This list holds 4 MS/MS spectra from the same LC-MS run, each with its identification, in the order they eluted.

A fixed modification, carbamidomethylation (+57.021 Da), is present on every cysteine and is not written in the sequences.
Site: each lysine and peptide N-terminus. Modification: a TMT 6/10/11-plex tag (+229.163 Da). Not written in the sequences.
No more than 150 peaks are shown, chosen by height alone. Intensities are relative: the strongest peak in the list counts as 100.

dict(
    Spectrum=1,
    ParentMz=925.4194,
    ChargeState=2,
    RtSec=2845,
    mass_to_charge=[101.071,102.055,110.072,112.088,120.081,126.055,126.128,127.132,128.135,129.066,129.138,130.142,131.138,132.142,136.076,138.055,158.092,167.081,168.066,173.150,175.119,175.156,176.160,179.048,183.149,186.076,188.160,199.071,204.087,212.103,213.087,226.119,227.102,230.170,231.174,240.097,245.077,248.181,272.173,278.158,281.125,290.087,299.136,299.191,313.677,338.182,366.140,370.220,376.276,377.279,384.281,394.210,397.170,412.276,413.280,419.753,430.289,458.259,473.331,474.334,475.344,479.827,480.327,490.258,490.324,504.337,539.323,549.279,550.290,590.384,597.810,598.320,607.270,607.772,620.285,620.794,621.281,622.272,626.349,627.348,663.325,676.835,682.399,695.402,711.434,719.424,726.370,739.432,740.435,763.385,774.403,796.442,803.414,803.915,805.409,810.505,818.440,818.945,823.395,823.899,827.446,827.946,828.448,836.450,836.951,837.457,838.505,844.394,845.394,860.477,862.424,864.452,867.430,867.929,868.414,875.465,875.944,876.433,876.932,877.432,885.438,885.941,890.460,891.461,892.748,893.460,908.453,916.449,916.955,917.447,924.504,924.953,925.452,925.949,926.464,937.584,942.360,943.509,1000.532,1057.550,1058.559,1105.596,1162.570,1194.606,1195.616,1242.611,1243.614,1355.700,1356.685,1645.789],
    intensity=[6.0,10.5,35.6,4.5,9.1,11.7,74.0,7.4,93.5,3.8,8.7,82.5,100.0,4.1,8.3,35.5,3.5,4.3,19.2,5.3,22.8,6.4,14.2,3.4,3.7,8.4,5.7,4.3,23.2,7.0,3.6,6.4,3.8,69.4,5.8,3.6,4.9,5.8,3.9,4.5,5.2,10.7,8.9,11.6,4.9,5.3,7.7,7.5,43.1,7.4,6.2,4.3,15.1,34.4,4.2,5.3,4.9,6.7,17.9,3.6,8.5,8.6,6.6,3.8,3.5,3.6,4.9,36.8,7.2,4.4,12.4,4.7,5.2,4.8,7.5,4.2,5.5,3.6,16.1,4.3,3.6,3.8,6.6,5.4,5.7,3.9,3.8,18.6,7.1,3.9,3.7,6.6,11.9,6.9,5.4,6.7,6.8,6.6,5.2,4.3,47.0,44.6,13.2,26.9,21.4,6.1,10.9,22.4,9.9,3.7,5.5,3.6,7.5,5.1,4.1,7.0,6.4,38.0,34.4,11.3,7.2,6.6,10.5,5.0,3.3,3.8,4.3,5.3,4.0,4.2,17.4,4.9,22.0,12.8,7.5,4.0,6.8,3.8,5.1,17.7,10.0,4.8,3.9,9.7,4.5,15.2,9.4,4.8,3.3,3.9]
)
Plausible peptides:
* S(ph)LPTTVPES(ph)PNYR | 0.99
PTMs: phosphorylation on S1 and phosphorylation on S9 | Molecular formula: C72[13C]4H123N18[15N]O30P2 | Error: -1.1 ppm | Species: Mus musculus
Fragment matches: imm(E) (102.055); imm(R-NH3) (112.088); reporter (126.128); reporter (127.132); reporter (128.135); reporter (129.138); reporter (130.142); reporter (131.138); reporter 13C (132.142); imm(Y) (136.076); y1-NH3 (158.092); y1 (175.119); whole tag (230.170); whole tag 13C (231.174); y2 (338.182); b1 (397.170); b2-H3PO4 (412.276); b2-H3PO4 13C (413.280); y4 (549.279); y10++ (622.272); y7-H3PO4 (844.394); y7-H3PO4 13C (845.394); precursor-H3PO4++ (876.433); precursor-H3PO4++ 13C (876.932); precursor-H3PO4++ 13C2 (877.432); b6-H2O (890.460); b6-H2O 13C (891.461); y11-H3PO4 (1242.611); y11-H3PO4 13C (1243.614); y12-H3PO4 (1355.700)

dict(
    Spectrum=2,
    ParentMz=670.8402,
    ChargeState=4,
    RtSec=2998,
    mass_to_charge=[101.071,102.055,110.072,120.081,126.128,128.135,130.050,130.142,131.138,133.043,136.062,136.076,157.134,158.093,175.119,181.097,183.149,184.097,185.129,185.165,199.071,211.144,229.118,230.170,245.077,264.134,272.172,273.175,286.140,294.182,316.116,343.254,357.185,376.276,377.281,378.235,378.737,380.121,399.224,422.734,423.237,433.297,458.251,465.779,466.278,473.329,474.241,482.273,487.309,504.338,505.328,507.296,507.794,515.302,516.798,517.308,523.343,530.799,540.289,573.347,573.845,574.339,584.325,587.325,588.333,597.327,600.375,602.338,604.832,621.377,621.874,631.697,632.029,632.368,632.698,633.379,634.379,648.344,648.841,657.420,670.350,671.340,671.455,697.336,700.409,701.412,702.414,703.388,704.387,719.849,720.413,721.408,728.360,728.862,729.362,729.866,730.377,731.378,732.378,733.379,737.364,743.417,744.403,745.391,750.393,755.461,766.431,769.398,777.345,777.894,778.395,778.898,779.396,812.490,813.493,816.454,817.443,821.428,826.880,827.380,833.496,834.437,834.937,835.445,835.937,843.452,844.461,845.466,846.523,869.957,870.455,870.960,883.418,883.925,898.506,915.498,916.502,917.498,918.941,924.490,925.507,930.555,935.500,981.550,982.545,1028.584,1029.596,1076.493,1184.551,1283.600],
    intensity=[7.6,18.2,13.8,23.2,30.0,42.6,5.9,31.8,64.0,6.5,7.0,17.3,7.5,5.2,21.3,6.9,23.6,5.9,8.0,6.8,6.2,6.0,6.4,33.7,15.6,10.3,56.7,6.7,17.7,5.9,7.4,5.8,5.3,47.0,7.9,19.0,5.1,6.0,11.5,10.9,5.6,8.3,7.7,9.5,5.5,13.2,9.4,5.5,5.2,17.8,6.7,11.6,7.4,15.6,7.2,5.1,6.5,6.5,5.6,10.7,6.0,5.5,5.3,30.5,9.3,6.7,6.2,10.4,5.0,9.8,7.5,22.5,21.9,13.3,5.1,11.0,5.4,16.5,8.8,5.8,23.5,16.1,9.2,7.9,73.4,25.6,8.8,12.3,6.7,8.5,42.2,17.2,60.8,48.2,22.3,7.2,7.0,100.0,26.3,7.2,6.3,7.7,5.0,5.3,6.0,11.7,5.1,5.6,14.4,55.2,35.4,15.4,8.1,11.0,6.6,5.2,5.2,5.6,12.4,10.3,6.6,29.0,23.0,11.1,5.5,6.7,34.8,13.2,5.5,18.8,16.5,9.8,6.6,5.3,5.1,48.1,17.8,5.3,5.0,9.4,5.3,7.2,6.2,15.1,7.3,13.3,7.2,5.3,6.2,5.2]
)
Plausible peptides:
* LGDSELALVCSQRPASLSQS(ph)PR | 0.85
* LGDSELALVCSQRPASLS(ph)QSPR | 0.10
* LGDSELALVCSQRPAS(ph)LSQSPR | 0.05
The fragments leave the site open.
PTMs: phosphorylation on S20 | Molecular formula: C106[13C]4H188N32[15N]O40PS | Error: +2.3 ppm | Species: Mus musculus
Fragment matches for the first candidate: imm(Q) (101.071); imm(E) (102.055); reporter (126.128); reporter (128.135); reporter (130.142); reporter (131.138); imm(C(cam)) (133.043); y1-NH3 (158.093); y1 (175.119); whole tag (230.170); y2 (272.172); y2 13C (273.175); b1 (343.254); a3 (487.309); b3 (515.302); a4 (574.339); b4-H2O (584.325); b4 (602.338); y11-H3PO4++ (604.832); y12-H3PO4++ (648.344); y12-H3PO4++ 13C (648.841); y12++ (697.336); y13-H3PO4++ (728.360); y13-H3PO4++ 13C (728.862); y13-H3PO4++ 13C2 (729.362); y13-H3PO4++ 13C3 (729.866); b5 (731.378); b5 13C (732.378); b5 13C2 (733.379); y13++ (777.345); y14-H3PO4++ (777.894); y14-H3PO4++ 13C (778.395); y14-H3PO4++ 13C2 (778.898); y14-H3PO4++ 13C3 (779.396); b13-NH3++ (821.428); y14++ (826.880); y14++ 13C (827.380); y15-H3PO4++ (834.437); y15-H3PO4++ 13C (834.937); y15-H3PO4++ 13C2 (835.445); b6 (844.461); b6 13C (845.466); b14-NH3++ (869.957); b14-NH3++ 13C (870.455); b14-NH3++ 13C2 (870.960); y15++ (883.418); y15++ 13C (883.925); b7 (915.498); b7 13C (916.502); b7 13C2 (917.498); y16++ (918.941); y9-H3PO4 (924.490); b8 (1028.584); b8 13C (1029.596)

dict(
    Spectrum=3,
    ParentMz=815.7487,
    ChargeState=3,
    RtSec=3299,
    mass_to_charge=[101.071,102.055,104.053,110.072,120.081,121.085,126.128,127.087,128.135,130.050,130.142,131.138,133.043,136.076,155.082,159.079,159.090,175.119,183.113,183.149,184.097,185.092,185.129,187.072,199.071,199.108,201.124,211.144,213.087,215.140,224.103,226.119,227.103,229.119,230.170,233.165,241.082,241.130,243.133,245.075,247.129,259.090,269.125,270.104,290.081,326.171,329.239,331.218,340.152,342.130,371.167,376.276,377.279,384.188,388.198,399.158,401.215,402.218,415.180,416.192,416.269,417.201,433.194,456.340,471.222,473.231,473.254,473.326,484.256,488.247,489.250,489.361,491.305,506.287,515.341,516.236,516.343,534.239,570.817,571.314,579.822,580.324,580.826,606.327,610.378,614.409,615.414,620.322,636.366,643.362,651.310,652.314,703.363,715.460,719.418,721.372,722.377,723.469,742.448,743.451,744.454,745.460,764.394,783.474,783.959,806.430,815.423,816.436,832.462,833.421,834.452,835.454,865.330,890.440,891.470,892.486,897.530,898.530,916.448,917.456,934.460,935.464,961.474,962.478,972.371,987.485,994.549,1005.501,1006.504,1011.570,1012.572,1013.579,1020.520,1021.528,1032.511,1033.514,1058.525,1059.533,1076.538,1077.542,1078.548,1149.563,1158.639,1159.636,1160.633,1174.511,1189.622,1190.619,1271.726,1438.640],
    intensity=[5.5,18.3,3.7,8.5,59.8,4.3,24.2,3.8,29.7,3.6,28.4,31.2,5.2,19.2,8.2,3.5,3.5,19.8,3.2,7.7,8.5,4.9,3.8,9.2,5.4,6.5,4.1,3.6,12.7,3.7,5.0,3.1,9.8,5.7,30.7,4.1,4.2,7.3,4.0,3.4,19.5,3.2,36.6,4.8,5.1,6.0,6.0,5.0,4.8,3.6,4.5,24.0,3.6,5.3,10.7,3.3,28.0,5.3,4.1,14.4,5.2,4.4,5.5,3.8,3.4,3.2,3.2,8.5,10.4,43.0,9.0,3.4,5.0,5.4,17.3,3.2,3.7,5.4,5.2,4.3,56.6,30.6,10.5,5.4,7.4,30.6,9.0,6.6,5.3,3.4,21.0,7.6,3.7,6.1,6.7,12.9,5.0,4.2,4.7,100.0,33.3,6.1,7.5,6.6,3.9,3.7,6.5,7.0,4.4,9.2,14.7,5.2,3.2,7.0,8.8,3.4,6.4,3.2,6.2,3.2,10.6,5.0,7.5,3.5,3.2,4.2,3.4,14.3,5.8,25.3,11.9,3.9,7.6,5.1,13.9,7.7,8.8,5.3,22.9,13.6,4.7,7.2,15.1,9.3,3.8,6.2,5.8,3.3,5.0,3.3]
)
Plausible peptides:
* VSVVEPGNFIAATS(ph)LYSPER | 0.90
* VSVVEPGNFIAAT(ph)SLYSPER | 0.05
The fragments leave the site open.
PTMs: phosphorylation on S14 | Molecular formula: C104[13C]4H171N25[15N]O36P | Error: +2.1 ppm | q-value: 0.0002 | Species: Mus musculus
Fragment matches for the first candidate: imm(E) (102.055); imm(F) (120.081); imm(F) 13C (121.085); reporter (126.128); PG-CO internal (127.087); reporter (128.135); reporter (130.142); reporter (131.138); imm(Y) (136.076); PG internal (155.082); y1 (175.119); SP internal (185.092); IA internal (185.129); EP-CO internal (199.108); VE-CO internal (201.124); EP internal (227.103); VE internal (229.119); whole tag (230.170); PGN internal (269.125); VEP internal (326.171); b1 (329.239); y3-NH3 (384.188); y3 (401.215); y3 13C (402.218); PGNF internal (416.192); b2 (416.269); y4-NH3 (471.222); y4 (488.247); y4 13C (489.250); b3 (515.341); b3 13C (516.343); b4 (614.409); b4 13C (615.414); y5 (651.310); y5 13C (652.314); a5 (715.460); b5 (743.451); b5 13C (744.454); b5 13C2 (745.460); y6 (764.394); y7-H3PO4 (833.421); b7 (897.530); b7 13C (898.530); y8-H3PO4 (934.460); y8-H3PO4 13C (935.464); b8-NH3 (994.549); y9-H3PO4 (1005.501); y9-H3PO4 13C (1006.504); b8 (1011.570); b8 13C (1012.572); b8 13C2 (1013.579); y10-H3PO4 (1076.538); y10-H3PO4 13C (1077.542); y10-H3PO4 13C2 (1078.548); b9 (1158.639); b9 13C (1159.636); b9 13C2 (1160.633); y10 (1174.511); y11-H3PO4 (1189.622); y11-H3PO4 13C (1190.619); b10 (1271.726)

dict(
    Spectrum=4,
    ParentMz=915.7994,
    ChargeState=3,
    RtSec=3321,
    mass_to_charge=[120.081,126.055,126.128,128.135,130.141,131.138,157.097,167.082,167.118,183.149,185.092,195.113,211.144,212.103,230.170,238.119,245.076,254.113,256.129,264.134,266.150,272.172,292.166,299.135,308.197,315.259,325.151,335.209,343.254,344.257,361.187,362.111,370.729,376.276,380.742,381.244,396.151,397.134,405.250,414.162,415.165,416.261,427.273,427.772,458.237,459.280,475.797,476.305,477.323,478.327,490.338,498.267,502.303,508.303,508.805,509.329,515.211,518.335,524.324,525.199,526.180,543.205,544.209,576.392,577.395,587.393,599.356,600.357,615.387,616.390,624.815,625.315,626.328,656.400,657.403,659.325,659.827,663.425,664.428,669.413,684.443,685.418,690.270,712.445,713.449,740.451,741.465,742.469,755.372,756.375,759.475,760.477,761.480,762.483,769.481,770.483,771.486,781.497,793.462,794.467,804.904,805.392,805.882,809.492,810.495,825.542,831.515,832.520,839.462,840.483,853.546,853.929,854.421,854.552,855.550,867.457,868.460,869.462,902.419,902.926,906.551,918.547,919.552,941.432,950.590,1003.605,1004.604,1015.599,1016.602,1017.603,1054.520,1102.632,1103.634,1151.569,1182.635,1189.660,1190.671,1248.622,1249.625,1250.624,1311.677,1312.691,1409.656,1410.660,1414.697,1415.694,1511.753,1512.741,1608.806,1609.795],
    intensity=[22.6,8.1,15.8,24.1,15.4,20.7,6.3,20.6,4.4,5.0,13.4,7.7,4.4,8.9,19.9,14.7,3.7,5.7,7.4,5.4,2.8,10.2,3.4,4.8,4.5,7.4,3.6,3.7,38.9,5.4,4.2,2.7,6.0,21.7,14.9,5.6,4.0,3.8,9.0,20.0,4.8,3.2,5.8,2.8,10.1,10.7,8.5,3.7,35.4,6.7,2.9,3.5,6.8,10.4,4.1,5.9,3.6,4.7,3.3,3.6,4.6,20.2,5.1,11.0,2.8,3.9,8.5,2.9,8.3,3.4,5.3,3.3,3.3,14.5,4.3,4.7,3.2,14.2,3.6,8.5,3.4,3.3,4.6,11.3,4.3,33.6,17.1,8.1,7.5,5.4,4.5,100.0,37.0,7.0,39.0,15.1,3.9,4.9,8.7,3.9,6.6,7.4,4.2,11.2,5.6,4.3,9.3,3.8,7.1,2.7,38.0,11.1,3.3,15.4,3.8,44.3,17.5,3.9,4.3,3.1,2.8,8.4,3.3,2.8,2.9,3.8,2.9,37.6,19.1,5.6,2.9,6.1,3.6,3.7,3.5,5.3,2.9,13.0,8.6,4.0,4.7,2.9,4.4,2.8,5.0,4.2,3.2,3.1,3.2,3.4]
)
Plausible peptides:
* IPS(ph)FLPNSDEFSSPSAPSVTK | 0.99
PTMs: phosphorylation on S3 | Molecular formula: C115[13C]8H192N25[15N]2O41P | Error: +1.7 ppm | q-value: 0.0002 | Species: Mus musculus
Fragment matches: imm(F) (120.081); reporter (126.128); reporter (128.135); reporter (130.141); reporter (131.138); SP-CO internal (157.097); SP-H2O internal (167.082); LP-CO internal (183.149); SP internal (185.092); LP internal (211.144); PN internal (212.103); whole tag (230.170); PSA-H2O internal (238.119); DE internal (245.076); PSA internal (256.129); PNS internal (299.135); a1 (315.259); b1 (343.254); b1 13C (344.257); y1 (376.276); y5++ (380.742); y5++ 13C (381.244); PNSD internal (414.162); PNSD internal 13C (415.165); y6++ (416.261); y2 (477.323); y2 13C (478.327); y8++ (508.303); y8++ 13C (508.805); b3-H3PO4 (509.329); PNSDE internal (543.205); PNSDE internal 13C (544.209); y3 (576.392); y3 13C (577.395); b4-H3PO4 (656.400); b4-H3PO4 13C (657.403); y4 (663.425); y4 13C (664.428); PNSDEF internal (690.270); y5 (760.477); y5 13C (761.480); y5 13C2 (762.483); b5-H3PO4 (769.481); b5-H3PO4 13C (770.483); b5-H3PO4 13C2 (771.486); y6 (831.515); y6 13C (832.520); a5 (839.462); b5 (867.457); b5 13C (868.460); b5 13C2 (869.462); y7 (918.547); y7 13C (919.552); y8 (1015.599); y8 13C (1016.602); y8 13C2 (1017.603); y9 (1102.632); y9 13C (1103.634); b9-H3PO4 (1182.635); y10 (1189.660); y10 13C (1190.671); b10-H3PO4 (1311.677); b10-H3PO4 13C (1312.691); b10 (1409.656); b10 13C (1410.660)

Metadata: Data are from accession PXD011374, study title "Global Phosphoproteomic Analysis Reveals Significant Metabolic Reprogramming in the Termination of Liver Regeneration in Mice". The sample comes from Mus musculus. Cleaved with trypsin. MS/MS on Q Exactive Plus, fragmentation by HCD.